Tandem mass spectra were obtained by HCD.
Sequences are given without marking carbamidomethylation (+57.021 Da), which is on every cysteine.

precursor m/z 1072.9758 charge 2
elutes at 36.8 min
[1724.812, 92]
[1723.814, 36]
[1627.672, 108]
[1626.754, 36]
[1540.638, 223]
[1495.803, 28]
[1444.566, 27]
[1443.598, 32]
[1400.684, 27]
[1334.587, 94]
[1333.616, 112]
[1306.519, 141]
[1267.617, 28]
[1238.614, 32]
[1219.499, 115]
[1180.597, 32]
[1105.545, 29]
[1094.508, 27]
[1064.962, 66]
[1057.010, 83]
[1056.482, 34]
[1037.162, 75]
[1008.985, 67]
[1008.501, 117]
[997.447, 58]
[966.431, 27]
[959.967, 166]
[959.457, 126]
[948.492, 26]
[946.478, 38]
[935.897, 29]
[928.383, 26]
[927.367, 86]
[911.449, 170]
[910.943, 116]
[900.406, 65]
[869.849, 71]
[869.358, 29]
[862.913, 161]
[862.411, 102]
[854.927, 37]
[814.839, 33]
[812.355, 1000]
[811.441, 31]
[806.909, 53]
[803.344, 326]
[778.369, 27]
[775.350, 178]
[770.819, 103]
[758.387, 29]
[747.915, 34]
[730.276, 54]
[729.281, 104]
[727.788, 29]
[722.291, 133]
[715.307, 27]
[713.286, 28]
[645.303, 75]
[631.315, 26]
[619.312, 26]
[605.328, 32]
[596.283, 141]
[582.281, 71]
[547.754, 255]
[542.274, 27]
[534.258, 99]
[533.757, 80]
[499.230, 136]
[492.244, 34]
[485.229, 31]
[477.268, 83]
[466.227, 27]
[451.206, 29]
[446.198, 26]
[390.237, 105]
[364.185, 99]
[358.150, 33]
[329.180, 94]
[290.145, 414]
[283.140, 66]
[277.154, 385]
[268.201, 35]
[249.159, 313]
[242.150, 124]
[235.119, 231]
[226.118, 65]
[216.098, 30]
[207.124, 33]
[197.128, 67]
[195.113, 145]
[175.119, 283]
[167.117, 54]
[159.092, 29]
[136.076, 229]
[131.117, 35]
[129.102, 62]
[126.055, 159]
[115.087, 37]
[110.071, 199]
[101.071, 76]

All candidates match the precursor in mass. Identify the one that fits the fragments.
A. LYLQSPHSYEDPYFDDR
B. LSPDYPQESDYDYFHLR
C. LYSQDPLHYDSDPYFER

LYLQSPHSYEDPYFDDR, option A. The number of matched b and y ions is 16 for A, 1 for B and 4 for C.

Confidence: almost certain, 99%
Fragment ions: immonium Q at 101.071, immonium H at 110.071, immonium Y at 136.076, y1+ at 175.119, internal-PH-CO at 207.124, internal-QS at 216.098, internal-PH at 235.119, internal-LQ at 242.150, a2+ at 249.159, b2+ at 277.154, y2+ at 290.145, internal-LQS at 329.180, b3+ at 390.237, internal-YLQS at 492.244, b5+ at 605.328, y11-H2O++ at 713.286, y5+ at 715.307, y11++ at 722.291, internal-PHSYED at 729.281, y12++ at 770.819, y6+ at 812.355, y14-H2O++ at 869.358, y14-NH3++ at 869.849, y7+ at 927.367, y9+ at 1219.499, y10+ at 1306.519, b11+ at 1333.616, y11+ at 1443.598, y12+ at 1540.638, y13+ at 1627.672